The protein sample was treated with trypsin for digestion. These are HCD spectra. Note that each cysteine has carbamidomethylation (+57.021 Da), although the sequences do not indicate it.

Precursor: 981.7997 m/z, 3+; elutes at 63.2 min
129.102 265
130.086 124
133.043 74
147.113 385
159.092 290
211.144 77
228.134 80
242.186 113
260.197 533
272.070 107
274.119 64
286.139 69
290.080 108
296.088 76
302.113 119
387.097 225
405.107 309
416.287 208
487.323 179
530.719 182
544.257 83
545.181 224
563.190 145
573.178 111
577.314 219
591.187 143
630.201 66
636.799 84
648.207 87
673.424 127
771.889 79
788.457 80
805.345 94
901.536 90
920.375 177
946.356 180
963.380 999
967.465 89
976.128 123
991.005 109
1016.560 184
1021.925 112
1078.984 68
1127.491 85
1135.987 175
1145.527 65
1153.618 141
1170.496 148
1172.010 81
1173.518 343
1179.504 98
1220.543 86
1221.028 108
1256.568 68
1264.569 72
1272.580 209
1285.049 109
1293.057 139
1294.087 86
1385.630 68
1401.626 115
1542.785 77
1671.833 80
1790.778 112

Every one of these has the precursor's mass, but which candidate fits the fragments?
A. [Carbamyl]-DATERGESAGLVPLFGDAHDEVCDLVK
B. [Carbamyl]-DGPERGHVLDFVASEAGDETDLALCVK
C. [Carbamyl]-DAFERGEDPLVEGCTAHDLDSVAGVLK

It's C: [Carbamyl]-DAFERGEDPLVEGCTAHDLDSVAGVLK. Tally of matched b and y ions: 2 for A, 1 for B and 24 for C.

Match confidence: almost certain
Fragment assignments: 129.102 y1-H2O, 130.086 y1-NH3, 133.043 imm(C(cam)), 147.113 y1, 211.144 PL internal, 228.134 VAG internal, 242.186 y2-H2O, 260.197 y2, 286.139 VEG internal, 416.287 y4, 487.323 y5, 530.719 b9 2+, 577.314 y11 2+, 636.799 b11 2+, 673.424 y7, 771.889 y15 2+, 788.457 y8, 901.536 y9, 946.356 b8-NH3, 963.380 b8, 976.128 precursor-NH3 3+, 991.005 y19 2+, 1016.560 y10, 1021.925 b18 2+, 1127.491 b20-NH3 2+, 1135.987 b20 2+, 1145.527 a10, 1153.618 y11, 1170.496 b21-H2O 2+, 1173.518 b10, 1179.504 b21 2+, 1264.569 b23 2+, 1272.580 b11, 1293.057 b24 2+, 1401.626 b12, 1790.778 b16